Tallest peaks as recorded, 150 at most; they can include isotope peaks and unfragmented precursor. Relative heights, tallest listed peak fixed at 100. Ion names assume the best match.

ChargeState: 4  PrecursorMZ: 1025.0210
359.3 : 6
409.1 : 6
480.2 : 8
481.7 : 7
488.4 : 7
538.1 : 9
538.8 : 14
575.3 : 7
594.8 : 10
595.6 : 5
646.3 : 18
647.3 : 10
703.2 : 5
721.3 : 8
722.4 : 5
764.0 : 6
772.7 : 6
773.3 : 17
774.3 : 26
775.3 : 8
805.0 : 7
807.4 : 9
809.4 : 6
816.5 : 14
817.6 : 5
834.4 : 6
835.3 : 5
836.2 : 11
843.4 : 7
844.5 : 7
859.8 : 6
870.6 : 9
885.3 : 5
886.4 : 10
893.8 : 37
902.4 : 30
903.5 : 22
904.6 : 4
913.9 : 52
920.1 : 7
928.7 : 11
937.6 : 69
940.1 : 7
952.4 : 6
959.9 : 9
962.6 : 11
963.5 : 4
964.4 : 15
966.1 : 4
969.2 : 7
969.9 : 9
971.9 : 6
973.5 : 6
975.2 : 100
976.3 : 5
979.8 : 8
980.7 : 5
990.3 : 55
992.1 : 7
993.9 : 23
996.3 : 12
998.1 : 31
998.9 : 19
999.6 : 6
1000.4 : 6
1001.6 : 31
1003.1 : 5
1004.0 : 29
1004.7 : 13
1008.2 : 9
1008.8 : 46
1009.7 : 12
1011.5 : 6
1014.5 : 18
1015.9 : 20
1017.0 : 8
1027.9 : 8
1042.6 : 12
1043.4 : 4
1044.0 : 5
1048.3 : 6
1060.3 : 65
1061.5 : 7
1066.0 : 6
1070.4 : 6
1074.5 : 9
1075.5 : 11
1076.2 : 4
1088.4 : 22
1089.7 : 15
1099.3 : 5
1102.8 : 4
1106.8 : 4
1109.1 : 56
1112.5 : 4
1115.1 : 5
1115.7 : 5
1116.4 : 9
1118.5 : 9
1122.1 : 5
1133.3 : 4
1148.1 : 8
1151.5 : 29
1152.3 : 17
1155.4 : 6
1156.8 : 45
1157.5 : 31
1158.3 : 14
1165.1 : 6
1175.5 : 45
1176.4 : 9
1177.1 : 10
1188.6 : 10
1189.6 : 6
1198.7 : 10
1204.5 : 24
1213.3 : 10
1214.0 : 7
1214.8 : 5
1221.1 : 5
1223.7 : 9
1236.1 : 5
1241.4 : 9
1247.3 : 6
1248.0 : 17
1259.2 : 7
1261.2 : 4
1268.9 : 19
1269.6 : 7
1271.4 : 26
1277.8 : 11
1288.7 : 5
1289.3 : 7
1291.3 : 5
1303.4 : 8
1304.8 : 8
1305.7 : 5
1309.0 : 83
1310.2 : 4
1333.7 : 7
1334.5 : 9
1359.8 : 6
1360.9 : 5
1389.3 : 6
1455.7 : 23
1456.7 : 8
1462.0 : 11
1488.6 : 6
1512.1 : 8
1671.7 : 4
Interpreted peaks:
480.2: b2
575.3: y5
646.3: y6
721.3: b5
722.4: b5 isotope
774.3: y7
775.3: y7 isotope
834.4: b6
870.6: b20^3
885.3: y8-NH3
902.4: y8
903.5: y8 isotope
975.2: y17^2
1008.2: y26^3
1075.5: b8
1088.4: y10
1156.8: y20^2
1157.5: y11-H2O
1158.3: y11-H2O isotope
1175.5: y11
1176.4: y11 isotope
1188.6: b9
1189.6: b9 isotope
1213.3: y21^2
1223.7: b19^2
1288.7: y12
1333.7: y23^2
1455.7: y25^2
1462.0: b23^2
1488.6: y14
Match: [+229.1629]-YSPGSLQILDQLQLPEHC[+57.0215]HYEALSSVQQASEAIR
Reliability: 0.99
Modifications: a TMT 6/10/11-plex tag on the N-terminus and carbamidomethylation on C18 | Elemental formula: C176[13C]4H283N48[15N]O58S | Calculated monoisotopic mass: 4096.0527 Da | Cleavages seen: 18 of 33 | Species: Mus musculus | Order taken from the database: Y1-S2, P3-S5, Q7-I8, D10-Q11, L12-Q13, P15-H17, C18-H19, E21-A22, S25-V26, S30-R34

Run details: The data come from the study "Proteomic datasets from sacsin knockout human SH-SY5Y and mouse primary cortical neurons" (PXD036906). The sample was sourced from Mus musculus. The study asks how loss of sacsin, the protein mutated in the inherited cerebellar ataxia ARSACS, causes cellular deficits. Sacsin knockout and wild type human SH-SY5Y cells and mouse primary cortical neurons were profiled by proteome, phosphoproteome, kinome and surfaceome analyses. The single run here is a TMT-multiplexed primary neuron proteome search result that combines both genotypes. The digesting enzyme was trypsin. The fragments were produced by CID. Expect fragment mass errors of up to 0.5 m/z.